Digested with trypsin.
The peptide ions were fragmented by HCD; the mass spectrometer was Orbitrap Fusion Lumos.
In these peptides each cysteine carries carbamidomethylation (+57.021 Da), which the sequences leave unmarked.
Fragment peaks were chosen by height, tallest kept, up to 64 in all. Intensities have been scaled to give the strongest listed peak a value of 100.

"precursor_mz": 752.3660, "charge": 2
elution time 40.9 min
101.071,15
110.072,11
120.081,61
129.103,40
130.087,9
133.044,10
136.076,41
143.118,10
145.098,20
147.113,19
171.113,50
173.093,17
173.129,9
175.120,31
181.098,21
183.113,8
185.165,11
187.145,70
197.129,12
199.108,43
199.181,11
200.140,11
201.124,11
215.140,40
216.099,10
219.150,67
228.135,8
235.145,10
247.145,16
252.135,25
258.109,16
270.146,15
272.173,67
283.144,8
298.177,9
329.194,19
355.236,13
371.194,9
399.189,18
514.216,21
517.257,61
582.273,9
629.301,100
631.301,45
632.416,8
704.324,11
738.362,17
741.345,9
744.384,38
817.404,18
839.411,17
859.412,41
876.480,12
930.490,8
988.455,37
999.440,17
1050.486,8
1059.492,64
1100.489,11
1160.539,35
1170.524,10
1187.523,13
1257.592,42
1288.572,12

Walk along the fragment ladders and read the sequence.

The precursor at m/z 752.3660, charge 2+, has a neutral mass of 1502.717 Da.

y series, read from the C-terminus, beginning at water plus a proton (19.018):
y1 175.120: +156.102 = R
y ion 517.257: +342.137 = a gap, left open
y ion 631.301: +114.044 = N
y ion 744.384: +113.083 = L/I
y ion 859.412: +115.028 = D
y ion 988.455: +129.043 = E
y ion 1059.492: +71.037 = A
y ion 1160.539: +101.047 = T
y ion 1257.592: +97.053 = P
Beyond the last y ion, up to the whole peptide (MH+): 246.13 = a gap, perhaps F + V

These steps get as far as [246.13 Da]PTAEDLN[342.137 Da]R, leaving the gaps open. L is written for L/I.

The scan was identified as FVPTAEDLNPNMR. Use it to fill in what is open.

FV weighs 246.137, for the gap of 246.13.
PNM weighs 342.136, for the gap of 342.137.
Peptide mass: 1502.719 Da (calculated).

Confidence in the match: 99%
Fragment matches: 120.081 imm. F | 145.098 int TA-CO | 171.113 int PT-CO | 173.093 int TA | 175.120 y1 | 181.098 int PT-H2O | 197.129 int VP | 199.108 int PT | 200.140 int LN-CO | 219.150 a2 | 228.135 int LN | 247.145 b2 | 252.135 int PTA-H2O | 270.146 int PTA | 298.177 int VPT | 399.189 int PTAE | 514.216 int PTAED | 517.257 y4 | 629.301 y11++ | 631.301 y5 | 744.384 y6 | 859.412 y7 | 988.455 y8 | 1059.492 y9 | 1160.539 y10 | 1257.592 y11